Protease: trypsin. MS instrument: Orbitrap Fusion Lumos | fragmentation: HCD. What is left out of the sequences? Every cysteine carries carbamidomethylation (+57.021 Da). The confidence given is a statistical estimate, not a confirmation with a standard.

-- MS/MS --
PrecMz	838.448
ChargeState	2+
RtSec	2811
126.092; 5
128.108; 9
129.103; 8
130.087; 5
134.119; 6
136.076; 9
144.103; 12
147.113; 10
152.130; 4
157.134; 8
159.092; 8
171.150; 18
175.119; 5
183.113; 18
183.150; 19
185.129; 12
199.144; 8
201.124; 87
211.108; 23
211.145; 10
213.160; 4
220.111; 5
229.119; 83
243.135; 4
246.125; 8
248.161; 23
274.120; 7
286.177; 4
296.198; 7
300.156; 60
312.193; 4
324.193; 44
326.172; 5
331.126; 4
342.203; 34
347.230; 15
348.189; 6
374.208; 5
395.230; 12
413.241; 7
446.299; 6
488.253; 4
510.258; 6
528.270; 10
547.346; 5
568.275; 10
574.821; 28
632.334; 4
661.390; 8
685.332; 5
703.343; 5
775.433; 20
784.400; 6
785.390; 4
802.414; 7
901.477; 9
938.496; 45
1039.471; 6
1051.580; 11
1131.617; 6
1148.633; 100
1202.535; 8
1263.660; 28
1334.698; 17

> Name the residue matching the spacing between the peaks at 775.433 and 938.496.
That is a gap of 163.063, so it matches tyrosine (Y) (residue mass 163.063).

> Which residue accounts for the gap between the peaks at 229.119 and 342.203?
The spacing of 113.084 matches leucine or isoleucine (L/I), whose residue mass is 113.084.

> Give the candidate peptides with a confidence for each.
EVLADPIYNNTVVTK, probability 0.99

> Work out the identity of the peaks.
* 129.10 = y1-H2O
* 130.09 = y1-NH3
* 136.08 = imm. Y
* 147.11 = y1
* 157.13 = int(LA-CO)
* 183.15 = int(PI-CO)
* 185.13 = int(LA)
* 201.12 = a2
* 211.11 = b2-H2O
* 211.15 = int(PI)
* 213.16 = int(VL)
* 229.12 = b2
* 248.16 = y2
* 300.16 = int(LAD)
* 324.19 = b3-H2O
* 326.17 = int(DPI)
* 342.20 = b3
* 347.23 = y3
* 374.21 = int(PIY)
* 395.23 = b4-H2O
* 413.24 = b4
* 446.30 = y4
* 488.25 = int(PIYN)
* 510.26 = b5-H2O
* 528.27 = b5
* 547.35 = y5
* 574.82 = y10^2
* 632.33 = y11^2
* 661.39 = y6
* 703.34 = int(PIYNNT)
* 775.43 = y7
* 901.48 = b8
* 938.50 = y8
* 1051.58 = y9
* 1131.62 = y10-NH3
* 1148.63 = y10
* 1263.66 = y11
* 1334.70 = y12
Probable co-eluting peptide: VVSWYDNEIGYSNK/2 at m/z 837.39, with b2 199.14, b3 286.18, y3 348.19, y5 568.28, y9 1039.47, y10 1202.54